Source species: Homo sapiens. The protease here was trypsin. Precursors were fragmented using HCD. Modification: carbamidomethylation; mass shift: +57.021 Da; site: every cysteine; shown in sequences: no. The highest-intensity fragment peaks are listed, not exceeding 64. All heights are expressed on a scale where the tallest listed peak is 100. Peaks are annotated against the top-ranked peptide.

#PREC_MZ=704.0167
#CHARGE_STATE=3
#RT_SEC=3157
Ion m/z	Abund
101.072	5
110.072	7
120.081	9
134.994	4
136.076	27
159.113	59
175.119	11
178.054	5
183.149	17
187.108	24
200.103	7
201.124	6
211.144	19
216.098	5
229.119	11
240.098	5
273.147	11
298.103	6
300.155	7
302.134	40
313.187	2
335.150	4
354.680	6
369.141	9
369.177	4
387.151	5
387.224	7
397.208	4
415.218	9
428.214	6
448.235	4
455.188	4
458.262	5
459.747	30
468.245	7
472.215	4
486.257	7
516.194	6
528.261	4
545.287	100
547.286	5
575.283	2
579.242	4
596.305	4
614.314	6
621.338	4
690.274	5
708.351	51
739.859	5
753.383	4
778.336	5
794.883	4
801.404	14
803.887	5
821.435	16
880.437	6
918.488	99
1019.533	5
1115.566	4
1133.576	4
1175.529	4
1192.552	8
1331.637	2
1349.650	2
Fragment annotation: 175.119 y1 +R; 335.150 y2 +C; 448.235 y3 +I; 545.287 y4 +P; 273.147 y4 2+; 708.351 y5 +Y; 354.680 y5 2+; 821.435 y6 +L; 918.488 y7 +P; 459.747 y7 2+; 1019.533 y8 +T; 1133.576 y9 +N; 1349.650 y11 +SE; 187.108 b2 +SV; 302.134 b3 +D; 415.218 b4 +L; 486.257 b5 +A; 614.314 b6 +Q; 1192.552 b11; 528.261 y4-NH3; 1115.566 y9-H2O; 1331.637 y11-H2O; 739.859 y12-H2O 2+; 803.887 y13-H2O 2+; 397.208 b4-H2O; 468.245 b5-H2O; 596.305 b6-H2O; 1175.529 b11-NH3; 159.113 a2; 387.224 a4; 458.262 a5; 183.149 PL-CO internal; 200.103 AQ internal; 201.124 DL-CO internal; 211.144 PL internal; 216.098 NT internal; 229.119 DL internal; 300.155 DLA internal; 313.187 LAQ internal; 428.214 DLAQ internal; 101.072 Imm-Q; 120.081 Imm-F; 136.076 Imm-Y
Top hit: SVDLAQFSENTPLYPICR
Assignment confidence: 0.99
Other contenders: none close
Mass error: +3.9 ppm
Share of listed intensity explained: 85%
Measured neutral mass: 2109.028 Da